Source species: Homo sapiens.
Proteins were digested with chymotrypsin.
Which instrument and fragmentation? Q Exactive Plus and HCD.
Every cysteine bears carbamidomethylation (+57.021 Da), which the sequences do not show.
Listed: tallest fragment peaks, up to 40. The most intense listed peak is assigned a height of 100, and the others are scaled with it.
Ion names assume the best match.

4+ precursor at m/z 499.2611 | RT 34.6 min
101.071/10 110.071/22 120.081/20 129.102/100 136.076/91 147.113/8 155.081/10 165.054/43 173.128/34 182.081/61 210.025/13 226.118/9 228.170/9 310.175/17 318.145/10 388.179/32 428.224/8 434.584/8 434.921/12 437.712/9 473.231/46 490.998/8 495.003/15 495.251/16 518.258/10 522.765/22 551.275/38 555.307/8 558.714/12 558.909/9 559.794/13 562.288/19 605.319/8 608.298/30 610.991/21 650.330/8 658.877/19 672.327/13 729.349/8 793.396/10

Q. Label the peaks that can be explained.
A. imm. Q = 101.071 | imm. Y = 136.076 | y1 = 182.081 | internal-KV = 228.170 | y2 = 310.175 | b6²⁺ = 388.179 | b7²⁺ = 437.712 | b8²⁺ = 473.231 | p-NH3⁴⁺ = 495.003 | p-NH3⁴⁺ 13C = 495.251 | b9²⁺ = 522.765 | b10²⁺ = 551.275 | b15³⁺ = 562.288 | b11²⁺ = 608.298 | b12²⁺ = 672.327 | b13²⁺ = 729.349 | b14²⁺ = 793.396

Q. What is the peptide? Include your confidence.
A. TDRRMDVAVGNQNKVKY [0.99]

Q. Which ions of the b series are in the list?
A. b6, b7, b8, b9, b10, b11, b12, b13, b14 and b15.

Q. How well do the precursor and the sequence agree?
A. Calculation gives m/z 499.2614, hence an error of -0.5 ppm.

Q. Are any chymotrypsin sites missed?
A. No.